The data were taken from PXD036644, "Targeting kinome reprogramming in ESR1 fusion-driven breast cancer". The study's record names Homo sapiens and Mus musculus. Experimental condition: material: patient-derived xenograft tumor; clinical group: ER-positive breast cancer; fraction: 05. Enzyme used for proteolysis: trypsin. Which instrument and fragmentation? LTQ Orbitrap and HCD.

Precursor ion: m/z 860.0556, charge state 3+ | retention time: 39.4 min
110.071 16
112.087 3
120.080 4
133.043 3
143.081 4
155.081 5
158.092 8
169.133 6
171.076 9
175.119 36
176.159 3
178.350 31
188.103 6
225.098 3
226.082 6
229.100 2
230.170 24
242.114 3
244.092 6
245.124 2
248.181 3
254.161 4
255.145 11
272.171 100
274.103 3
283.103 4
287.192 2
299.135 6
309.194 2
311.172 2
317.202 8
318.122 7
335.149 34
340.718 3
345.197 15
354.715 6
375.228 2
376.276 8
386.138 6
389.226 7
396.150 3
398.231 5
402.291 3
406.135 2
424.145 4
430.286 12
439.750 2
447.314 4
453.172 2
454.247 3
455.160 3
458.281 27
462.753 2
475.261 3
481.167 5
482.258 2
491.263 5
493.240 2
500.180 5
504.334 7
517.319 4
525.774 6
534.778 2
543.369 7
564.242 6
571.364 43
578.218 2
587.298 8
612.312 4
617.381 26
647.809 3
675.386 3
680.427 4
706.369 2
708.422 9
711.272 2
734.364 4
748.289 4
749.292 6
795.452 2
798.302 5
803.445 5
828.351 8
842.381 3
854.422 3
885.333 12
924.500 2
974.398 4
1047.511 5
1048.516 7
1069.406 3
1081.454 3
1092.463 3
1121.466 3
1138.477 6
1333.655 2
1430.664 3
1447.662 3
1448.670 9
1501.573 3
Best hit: (+229.16)-DLLHSEGSENEGPVSSSSSDC(+57.02)R (almost certain, 99%)
Formula: C99[13C]4H165N30[15N]O44S; Calculated monoisotopic mass: 2577.1452 Da; Error: -0.1 ppm; Intensity explained: 44%; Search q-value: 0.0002; Organism: Homo sapiens; Measured neutral mass: 2577.145 Da
Fragment assignments: 175.119 [y1], 335.149 [y2], 711.272 [y6], 798.302 [y7], 885.333 [y8], 1081.454 [y10], 1138.477 [y11], 345.197 [b1], 458.281 [b2], 571.364 [b3], 708.422 [b4], 354.715 [b4²⁺], 795.452 [b5], 398.231 [b5²⁺], 924.500 [b6], 462.753 [b6²⁺], 491.263 [b7²⁺], 534.778 [b8²⁺], 158.092 [y1-NH3], 318.122 [y2-NH3], 389.226 [b5-H2O²⁺], 482.258 [b7-H2O²⁺], 525.774 [b8-H2O²⁺], 647.809 [b10-NH3²⁺], 317.202 [a1], 430.286 [a2], 543.369 [a3], 680.427 [a4], 274.103 [internal SEG], 110.071 [immonium H], 112.087 [immonium R-NH3], 133.043 [immonium C(cam)], 230.170 [cleaved tag]